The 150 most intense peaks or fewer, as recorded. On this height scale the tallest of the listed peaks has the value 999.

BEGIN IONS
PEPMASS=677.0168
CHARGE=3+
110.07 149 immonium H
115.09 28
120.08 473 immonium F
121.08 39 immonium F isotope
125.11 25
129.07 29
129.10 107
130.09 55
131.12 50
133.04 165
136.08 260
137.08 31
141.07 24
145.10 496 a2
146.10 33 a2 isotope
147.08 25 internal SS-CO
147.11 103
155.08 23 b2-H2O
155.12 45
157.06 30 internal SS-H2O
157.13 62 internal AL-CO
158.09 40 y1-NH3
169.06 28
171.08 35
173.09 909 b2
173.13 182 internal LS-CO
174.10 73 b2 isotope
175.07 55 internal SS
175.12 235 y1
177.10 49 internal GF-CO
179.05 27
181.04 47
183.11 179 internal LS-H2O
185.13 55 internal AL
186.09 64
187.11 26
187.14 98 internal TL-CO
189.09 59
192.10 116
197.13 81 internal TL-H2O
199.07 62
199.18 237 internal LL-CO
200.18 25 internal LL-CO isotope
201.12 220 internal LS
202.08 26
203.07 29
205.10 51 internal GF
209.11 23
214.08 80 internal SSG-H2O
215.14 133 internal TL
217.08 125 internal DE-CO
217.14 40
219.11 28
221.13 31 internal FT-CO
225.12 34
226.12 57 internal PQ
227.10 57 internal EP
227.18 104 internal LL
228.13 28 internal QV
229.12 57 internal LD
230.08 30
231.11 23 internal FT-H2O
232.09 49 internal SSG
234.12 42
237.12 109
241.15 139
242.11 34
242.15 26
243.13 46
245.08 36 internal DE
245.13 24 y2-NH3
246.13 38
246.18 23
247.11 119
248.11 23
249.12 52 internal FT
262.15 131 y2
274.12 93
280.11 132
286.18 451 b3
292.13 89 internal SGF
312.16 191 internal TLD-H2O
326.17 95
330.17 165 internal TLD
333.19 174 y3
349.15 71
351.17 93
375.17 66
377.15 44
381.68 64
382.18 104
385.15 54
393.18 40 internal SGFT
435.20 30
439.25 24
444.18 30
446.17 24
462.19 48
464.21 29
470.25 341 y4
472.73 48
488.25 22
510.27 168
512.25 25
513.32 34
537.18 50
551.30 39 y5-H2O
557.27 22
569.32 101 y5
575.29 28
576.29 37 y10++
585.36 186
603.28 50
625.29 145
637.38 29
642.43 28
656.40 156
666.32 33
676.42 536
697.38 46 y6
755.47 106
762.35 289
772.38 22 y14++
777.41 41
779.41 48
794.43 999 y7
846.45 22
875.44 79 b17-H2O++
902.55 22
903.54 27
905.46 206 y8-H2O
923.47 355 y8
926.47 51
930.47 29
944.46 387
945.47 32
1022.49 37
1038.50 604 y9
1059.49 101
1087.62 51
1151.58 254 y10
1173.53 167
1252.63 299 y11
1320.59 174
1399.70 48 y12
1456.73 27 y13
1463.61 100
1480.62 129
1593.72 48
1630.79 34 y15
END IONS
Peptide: TALLSSGFTLDEPQVHASR, probability 99%
Chemical formula: C88H141N25O30; Precursor mass error: +0.5 ppm; Measured neutral mass: 2028.029 Da; Order taken from the database: T1-A2

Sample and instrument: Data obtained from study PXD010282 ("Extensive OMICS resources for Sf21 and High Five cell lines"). The study's record names Spodoptera frugiperda and Trichoplusia ni. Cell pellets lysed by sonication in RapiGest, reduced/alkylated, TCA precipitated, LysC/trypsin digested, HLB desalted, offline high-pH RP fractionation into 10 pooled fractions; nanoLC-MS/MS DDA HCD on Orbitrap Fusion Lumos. Sample conditions: strain: Sf21; material: cells; extract: tryptic peptides, high pH reversed-phase prefractionated; method: MaxQuant Andromeda peak list, HCD FTMS. The digest was prepared with trypsin. Fragment peaks have been charge-reduced to 1+ wherever their charge could be determined.